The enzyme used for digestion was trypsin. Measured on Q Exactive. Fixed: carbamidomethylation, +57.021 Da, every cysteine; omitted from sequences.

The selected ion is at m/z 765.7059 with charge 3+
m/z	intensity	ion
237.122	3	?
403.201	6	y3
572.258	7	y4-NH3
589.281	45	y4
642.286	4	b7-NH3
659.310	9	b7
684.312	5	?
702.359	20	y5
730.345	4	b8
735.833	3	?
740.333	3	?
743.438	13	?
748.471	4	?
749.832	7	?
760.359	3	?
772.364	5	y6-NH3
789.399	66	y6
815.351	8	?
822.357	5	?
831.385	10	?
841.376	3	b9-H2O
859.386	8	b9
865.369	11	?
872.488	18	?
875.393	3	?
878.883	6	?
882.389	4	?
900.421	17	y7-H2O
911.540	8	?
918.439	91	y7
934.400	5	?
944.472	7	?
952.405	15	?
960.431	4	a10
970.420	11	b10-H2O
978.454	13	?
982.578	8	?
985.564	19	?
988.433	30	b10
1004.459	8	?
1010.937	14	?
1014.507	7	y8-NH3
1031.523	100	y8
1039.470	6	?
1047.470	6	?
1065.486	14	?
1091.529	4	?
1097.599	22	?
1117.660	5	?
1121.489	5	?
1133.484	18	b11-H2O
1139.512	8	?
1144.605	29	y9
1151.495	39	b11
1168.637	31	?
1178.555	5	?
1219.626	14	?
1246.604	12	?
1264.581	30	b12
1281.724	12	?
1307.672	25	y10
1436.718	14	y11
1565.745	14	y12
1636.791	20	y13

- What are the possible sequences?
  AQSPAGFAEEYIIESIWNNR 99%